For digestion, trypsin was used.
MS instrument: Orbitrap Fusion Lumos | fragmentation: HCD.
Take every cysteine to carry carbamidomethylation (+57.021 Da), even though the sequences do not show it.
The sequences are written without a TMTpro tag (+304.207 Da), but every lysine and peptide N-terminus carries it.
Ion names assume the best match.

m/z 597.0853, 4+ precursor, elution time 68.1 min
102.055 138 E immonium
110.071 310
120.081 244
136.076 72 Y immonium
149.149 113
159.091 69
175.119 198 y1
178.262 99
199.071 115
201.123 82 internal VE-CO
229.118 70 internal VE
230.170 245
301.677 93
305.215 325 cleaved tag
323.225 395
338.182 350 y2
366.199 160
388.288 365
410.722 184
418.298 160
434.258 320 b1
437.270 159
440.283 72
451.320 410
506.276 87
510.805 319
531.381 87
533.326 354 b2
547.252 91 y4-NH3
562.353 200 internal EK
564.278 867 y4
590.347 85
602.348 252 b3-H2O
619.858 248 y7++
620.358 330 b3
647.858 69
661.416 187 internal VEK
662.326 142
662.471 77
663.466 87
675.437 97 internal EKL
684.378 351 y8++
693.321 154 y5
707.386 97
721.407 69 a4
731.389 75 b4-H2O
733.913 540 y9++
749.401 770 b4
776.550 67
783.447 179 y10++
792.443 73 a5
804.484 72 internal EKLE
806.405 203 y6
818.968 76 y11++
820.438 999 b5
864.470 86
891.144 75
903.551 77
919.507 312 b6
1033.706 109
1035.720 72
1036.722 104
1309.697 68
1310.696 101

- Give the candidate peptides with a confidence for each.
  1. EVSEAVVEKLEPEYR: very strong